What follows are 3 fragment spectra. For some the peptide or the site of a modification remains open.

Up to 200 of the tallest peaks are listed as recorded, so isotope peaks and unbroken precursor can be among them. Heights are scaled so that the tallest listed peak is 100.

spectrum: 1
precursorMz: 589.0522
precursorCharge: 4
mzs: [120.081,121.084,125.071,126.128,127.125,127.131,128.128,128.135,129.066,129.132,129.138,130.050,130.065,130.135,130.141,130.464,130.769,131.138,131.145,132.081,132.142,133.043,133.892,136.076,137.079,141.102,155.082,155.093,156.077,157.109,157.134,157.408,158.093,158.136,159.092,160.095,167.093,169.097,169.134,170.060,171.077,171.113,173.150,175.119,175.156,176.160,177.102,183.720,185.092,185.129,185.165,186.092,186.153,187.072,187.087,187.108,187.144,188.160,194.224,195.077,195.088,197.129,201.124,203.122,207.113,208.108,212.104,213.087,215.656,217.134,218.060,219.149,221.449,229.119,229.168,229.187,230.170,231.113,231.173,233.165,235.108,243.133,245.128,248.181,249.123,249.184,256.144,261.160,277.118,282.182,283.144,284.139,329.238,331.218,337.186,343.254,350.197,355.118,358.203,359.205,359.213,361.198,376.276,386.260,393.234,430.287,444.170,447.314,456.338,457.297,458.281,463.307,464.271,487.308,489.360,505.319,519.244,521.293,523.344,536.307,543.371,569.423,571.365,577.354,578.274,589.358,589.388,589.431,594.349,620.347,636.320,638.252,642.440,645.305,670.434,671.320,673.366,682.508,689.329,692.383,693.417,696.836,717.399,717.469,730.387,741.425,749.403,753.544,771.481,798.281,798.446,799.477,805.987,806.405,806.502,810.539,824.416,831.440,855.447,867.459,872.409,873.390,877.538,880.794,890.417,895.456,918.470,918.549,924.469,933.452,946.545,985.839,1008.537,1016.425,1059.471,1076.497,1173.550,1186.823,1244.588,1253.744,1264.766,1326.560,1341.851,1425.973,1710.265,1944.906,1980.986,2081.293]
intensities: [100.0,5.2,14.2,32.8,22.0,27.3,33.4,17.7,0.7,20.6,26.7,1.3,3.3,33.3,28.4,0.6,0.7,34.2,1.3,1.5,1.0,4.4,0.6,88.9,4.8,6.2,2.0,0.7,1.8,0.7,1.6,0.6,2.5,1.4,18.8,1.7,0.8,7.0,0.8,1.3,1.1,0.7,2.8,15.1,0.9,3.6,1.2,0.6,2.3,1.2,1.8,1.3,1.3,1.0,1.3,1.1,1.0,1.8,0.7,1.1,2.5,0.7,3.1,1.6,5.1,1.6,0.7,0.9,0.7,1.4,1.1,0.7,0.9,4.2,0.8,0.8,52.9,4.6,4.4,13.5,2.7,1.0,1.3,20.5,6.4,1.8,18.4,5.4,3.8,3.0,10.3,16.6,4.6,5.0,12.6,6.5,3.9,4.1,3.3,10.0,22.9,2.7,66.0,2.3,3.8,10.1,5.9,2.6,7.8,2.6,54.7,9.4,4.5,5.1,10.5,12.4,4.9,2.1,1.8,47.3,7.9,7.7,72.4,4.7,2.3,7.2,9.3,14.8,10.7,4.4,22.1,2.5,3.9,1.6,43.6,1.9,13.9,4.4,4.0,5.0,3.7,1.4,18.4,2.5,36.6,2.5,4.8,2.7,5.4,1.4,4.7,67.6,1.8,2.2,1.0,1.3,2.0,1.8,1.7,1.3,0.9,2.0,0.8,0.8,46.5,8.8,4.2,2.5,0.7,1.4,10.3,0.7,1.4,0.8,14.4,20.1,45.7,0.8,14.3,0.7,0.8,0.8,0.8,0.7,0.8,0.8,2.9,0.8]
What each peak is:
376.276  y1+ +K[TMT6plex]
536.307  y2+ +C[Carbamidomethyl]
673.366  y3+ +H
337.186  y3++
730.387  y4+ +G
890.417  y5+ +C[Carbamidomethyl]
1076.497  y6+ +W
1173.550  y7+ +P
1244.588  y8+ +A
359.213  b1+ +[TMT6plex]-E
458.281  b2+ +V
571.365  b3+ +L
670.434  b4+ +V
799.477  b5+ +E
946.545  b6+ +F
873.390  y5-NH3+
1059.471  y6-NH3+
331.218  a1+
430.287  a2+
543.371  a3+
642.440  a4+
771.481  a5+
918.549  a6+
141.102  internal-AP-CO
167.093  internal-GH-CO
169.097  internal-AP
195.088  internal-GH
201.124  internal-VE-CO
207.113  internal-YA-CO
218.060  internal-C[Carbamidomethyl]G
229.119  internal-VE
235.108  internal-YA
249.123  internal-EF-CO
256.144  internal-PW-CO
277.118  internal-EF
284.139  internal-PW
355.118  internal-C[Carbamidomethyl]GH
444.170  internal-PWC[Carbamidomethyl]
638.252  internal-PWC[Carbamidomethyl]GH
798.281  internal-PWC[Carbamidomethyl]GHC[Carbamidomethyl]
120.081  F immonium
133.043  C(cam) immonium
136.076  Y immonium
159.092  W immonium
230.170  intact tag
126.128  reporter ion
127.125  reporter ion
127.131  reporter ion
128.128  reporter ion
128.135  reporter ion
129.132  reporter ion
129.138  reporter ion
130.135  reporter ion
130.141  reporter ion
131.138  reporter ion
131.145  reporter ion
121.084  F immonium 13C
132.142  reporter ion 13C
137.079  Y immonium 13C
160.095  W immonium 13C
231.173  intact tag 13C
Leading candidate: [TMT6plex]-EVLVEFYAPWC[Carbamidomethyl]GHC[Carbamidomethyl]K[TMT6plex]
How sure: 0.99
Calculated monoisotopic mass: 2352.1801 Da
Precursor error: -0.2 ppm
Matched intensity: 75%
Observed mass: 2352.180 Da
Stretches of unproven order: none

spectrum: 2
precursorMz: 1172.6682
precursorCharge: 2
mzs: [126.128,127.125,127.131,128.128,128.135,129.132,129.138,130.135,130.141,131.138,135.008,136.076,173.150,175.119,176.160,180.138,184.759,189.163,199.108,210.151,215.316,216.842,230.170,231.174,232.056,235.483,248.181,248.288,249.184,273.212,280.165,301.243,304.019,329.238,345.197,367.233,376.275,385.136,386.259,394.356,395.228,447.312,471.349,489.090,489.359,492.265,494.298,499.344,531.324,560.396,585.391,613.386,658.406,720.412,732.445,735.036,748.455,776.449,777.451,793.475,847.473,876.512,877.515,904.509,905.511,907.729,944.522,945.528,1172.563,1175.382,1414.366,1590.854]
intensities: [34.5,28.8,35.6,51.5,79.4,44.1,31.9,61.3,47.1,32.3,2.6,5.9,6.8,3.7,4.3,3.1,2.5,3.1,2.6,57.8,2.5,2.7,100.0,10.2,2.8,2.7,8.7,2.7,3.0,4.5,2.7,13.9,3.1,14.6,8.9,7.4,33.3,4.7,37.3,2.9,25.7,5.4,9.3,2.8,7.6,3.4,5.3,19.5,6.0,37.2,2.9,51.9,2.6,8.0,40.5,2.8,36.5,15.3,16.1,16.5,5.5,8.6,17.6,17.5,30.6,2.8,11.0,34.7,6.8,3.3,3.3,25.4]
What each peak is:
376.275  y1+ +K[TMT6plex]
447.312  y2+ +A
560.396  y3+ +L
732.445  y5+ +GD
847.473  y6+ +D
944.522  y7+ +P
329.238  b1+ +[TMT6plex]-V
386.259  b2+ +G
499.344  b3+ +I
613.386  b4+ +N
776.449  b5+ +Y
904.509  b6+ +Q
301.243  a1+
471.349  a3+
585.391  a4+
748.455  a5+
876.512  a6+
385.136  internal-PDGD
395.228  internal-PPTV
494.298  internal-PPTVV
136.076  Y immonium
230.170  intact tag
126.128  reporter ion
127.125  reporter ion
127.131  reporter ion
128.128  reporter ion
128.135  reporter ion
129.132  reporter ion
129.138  reporter ion
130.135  reporter ion
130.141  reporter ion
131.138  reporter ion
231.174  intact tag 13C
777.451  b5+ 13C
877.515  a6+ 13C
905.511  b6+ 13C
945.528  y7+ 13C
Leading candidate: [TMT6plex]-VGINYQPPTVVPDGDLAK[TMT6plex] as its M+3 isotope
How sure: 0.99
Calculated monoisotopic mass: 2340.3095 Da
Matched intensity: 82%
Observed mass: 2343.322 Da (M+3 peak)
Stretches of unproven order: P7-V11, G14-D15

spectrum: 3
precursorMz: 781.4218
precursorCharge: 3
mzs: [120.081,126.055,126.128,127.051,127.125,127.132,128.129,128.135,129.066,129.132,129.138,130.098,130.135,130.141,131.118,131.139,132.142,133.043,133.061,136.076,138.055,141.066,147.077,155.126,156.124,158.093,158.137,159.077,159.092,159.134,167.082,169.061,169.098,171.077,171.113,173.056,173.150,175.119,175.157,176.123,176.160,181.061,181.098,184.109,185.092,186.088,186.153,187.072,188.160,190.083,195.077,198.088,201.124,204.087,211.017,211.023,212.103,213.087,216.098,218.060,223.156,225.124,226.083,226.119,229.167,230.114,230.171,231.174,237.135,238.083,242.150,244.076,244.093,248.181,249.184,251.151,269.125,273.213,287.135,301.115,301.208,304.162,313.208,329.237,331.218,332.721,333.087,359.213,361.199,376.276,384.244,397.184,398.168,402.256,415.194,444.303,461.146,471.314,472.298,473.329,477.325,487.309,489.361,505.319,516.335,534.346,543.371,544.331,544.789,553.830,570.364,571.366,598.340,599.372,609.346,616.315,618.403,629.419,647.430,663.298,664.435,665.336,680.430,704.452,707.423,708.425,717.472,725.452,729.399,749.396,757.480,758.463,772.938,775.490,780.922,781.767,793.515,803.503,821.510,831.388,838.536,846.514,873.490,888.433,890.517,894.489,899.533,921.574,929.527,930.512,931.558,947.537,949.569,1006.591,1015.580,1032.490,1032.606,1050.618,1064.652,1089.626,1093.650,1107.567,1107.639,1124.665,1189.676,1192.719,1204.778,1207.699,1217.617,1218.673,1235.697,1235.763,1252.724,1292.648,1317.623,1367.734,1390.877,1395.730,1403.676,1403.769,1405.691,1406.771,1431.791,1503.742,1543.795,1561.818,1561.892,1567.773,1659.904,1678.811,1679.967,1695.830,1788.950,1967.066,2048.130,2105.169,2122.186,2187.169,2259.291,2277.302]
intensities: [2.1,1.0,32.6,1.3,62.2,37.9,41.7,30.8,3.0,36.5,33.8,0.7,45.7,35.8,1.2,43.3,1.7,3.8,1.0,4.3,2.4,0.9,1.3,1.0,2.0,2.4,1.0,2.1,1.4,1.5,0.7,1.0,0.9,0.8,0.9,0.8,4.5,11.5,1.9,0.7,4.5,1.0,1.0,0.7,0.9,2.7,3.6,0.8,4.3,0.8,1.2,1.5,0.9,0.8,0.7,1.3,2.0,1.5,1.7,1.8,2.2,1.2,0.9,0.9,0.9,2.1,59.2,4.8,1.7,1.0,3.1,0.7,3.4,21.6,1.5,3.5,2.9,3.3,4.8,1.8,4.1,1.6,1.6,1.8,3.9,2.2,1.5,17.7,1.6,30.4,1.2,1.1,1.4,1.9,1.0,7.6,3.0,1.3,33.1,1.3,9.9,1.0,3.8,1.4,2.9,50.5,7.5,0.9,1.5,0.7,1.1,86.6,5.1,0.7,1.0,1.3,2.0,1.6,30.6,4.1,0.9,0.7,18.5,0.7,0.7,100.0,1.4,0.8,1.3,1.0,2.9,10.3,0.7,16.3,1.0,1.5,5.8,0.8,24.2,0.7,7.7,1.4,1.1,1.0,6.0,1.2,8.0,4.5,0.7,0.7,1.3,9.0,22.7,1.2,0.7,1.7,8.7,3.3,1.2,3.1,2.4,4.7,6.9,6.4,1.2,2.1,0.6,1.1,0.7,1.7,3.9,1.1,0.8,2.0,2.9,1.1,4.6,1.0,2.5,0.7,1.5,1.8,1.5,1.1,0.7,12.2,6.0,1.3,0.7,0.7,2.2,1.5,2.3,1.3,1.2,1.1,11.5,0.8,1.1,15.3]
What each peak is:
376.276  y1+ +K[TMT6plex]
477.325  y2+ +T
534.346  y3+ +G
647.430  y4+ +I
775.490  y5+ +Q
890.517  y6+ +N[Deamidated]
947.537  y7+ +G
1107.567  y8+ +C[Carbamidomethyl]
1292.648  y10+ +GQ
359.213  b1+ +[TMT6plex]-E
472.298  b2+ +I
571.366  b3+ +V
708.425  b4+ +H
821.510  b5+ +I
949.569  b6+ +Q
1050.618  b7+ +T
1107.639  b8+ +G
1235.697  b9+ +Q
1395.730  b10+ +C[Carbamidomethyl]
1567.773  b12+ +GN[Deamidated]
1695.830  b13+ +Q
516.335  y3-H2O+
629.419  y4-H2O+
757.480  y5-H2O+
758.463  y5-NH3+
873.490  y6-NH3+
929.527  y7-H2O+
930.512  y7-NH3+
1217.617  y9-H2O+
1503.742  y12-H2O+
803.503  b5-H2O+
402.256  b5-H2O++
931.558  b6-H2O+
1032.606  b7-H2O+
1089.626  b8-H2O+
1218.673  b9-NH3+
609.346  b9-H2O++
1678.811  b13-NH3+
331.218  a1+
444.303  a2+
543.371  a3+
680.430  a4+
793.515  a5+
921.574  a6+
1207.699  a9+
1367.734  a10+
141.066  internal-TG-H2O
158.093  internal-GQ-CO
159.077  internal-TG
171.113  internal-IG
173.056  internal-GN[Deamidated]
186.088  internal-GQ
212.103  internal-QT-H2O
216.098  internal-N[Deamidated]Q-CO
218.060  internal-C[Carbamidomethyl]G
223.156  internal-HI-CO
230.114  internal-QT
237.135  internal-VH
242.150  internal-IQ
244.093  internal-N[Deamidated]Q
251.151  internal-HI
269.125  internal-QTG-H2O
287.135  internal-QTG
301.115  internal-GN[Deamidated]Q
333.087  internal-C[Carbamidomethyl]GN[Deamidated]
415.194  internal-QTGQ
461.146  internal-QC[Carbamidomethyl]GN[Deamidated]
133.043  C(cam) immonium
230.171  intact tag
126.128  reporter ion
127.125  reporter ion
127.132  reporter ion
128.129  reporter ion
128.135  reporter ion
129.132  reporter ion
129.138  reporter ion
130.135  reporter ion
130.141  reporter ion
131.139  reporter ion
132.142  reporter ion 13C
231.174  intact tag 13C
Leading candidate: [TMT6plex]-EIVHIQTGQC[Carbamidomethyl]GN[Deamidated]QIGTK[TMT6plex]
How sure: 0.50
Alternatives: [TMT6plex]-EIVHLQTGQC[Carbamidomethyl]GN[Deamidated]QIGTK[TMT6plex], 0.50
These differ only by I and L, which have the same mass.
Observed mass: 2341.244 Da

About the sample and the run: Sample details: organism: Eulimnogammarus verrucosus; material: whole body; mixed conditions: heat shock (24.6 °C, 24 h), control 6 °C before and after exposition, pooled reference. The proteins underwent trypsin digestion. Acquisition was done on Q Exactive. These are deconvoluted peaks, so an ion of higher charge, the precursor included, can appear at its 1+ m/z.